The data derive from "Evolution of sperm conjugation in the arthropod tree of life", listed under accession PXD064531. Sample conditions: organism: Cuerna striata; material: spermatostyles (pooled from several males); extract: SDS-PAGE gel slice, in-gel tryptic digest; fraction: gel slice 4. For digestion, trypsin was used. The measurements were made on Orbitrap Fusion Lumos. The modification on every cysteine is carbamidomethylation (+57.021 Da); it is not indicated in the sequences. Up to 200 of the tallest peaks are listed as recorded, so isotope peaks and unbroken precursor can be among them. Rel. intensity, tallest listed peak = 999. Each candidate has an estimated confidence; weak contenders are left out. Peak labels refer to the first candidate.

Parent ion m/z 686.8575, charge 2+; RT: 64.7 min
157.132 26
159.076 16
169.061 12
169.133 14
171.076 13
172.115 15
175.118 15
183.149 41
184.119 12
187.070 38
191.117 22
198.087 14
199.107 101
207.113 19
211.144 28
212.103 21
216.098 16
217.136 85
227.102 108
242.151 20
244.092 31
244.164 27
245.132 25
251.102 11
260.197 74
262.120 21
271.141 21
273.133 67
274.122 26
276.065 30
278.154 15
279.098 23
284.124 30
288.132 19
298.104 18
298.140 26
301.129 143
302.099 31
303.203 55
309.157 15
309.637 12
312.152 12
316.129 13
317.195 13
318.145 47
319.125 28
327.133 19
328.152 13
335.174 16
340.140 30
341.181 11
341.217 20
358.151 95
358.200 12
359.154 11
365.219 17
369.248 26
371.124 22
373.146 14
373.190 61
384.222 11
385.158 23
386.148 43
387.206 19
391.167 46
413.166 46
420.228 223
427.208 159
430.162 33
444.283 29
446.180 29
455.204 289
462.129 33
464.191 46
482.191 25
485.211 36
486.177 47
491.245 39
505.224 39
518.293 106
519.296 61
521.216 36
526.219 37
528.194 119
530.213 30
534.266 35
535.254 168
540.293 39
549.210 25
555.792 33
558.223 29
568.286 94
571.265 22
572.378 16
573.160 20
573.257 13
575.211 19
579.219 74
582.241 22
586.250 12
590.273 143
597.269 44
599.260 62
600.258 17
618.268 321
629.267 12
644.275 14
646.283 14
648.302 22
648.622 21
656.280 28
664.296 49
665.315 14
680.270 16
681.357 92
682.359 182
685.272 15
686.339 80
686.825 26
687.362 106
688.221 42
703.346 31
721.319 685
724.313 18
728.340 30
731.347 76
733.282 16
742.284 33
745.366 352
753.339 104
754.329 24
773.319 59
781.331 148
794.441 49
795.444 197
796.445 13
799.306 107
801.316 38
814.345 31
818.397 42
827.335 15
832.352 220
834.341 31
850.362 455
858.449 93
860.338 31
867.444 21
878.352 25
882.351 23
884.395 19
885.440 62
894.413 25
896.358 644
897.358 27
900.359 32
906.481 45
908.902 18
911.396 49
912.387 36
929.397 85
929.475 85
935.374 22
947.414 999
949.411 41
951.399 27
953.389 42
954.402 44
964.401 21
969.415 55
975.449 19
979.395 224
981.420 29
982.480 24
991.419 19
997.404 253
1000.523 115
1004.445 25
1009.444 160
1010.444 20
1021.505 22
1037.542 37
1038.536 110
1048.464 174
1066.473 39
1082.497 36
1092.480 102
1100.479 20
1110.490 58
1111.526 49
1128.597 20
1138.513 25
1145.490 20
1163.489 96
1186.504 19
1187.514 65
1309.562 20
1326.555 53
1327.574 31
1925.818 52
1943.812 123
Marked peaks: y2 +IK (260.197); y4 +CN (534.266); y6 +PN (745.366); y7 +L (858.449); y9 +AA (1000.523); b2 +ML (245.132); b3 +Q (373.190); y6-NH3 (728.340); a2 (217.136)
Likeliest peptide: MLQAALPNCNIK 0.90
PTMs: only the fixed ones
Elemental formula: C58H101N17O17S2
Calculated mass: 1371.7003 Da
Error: +0.1 ppm
Bonds covered: 6 of 11
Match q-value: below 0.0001
Residues whose order the peaks leave open: M1-L2, P7-N8, C9-N10, I11-K12
Further peaks fit a co-eluting peptide: IPGYHYYDTPEGEDCLK (3+), giving b2 (211.144); y3 (420.228); y4 (535.254); b5 (568.286); y5 (664.296); y6 (721.319); b6 (731.347); y7 (850.362); b7 (894.413); y8 (947.414); b8 (1009.444); y9 (1048.464); b9 (1110.490); y10 (1163.489); y11 (1326.555); y16 (1943.812)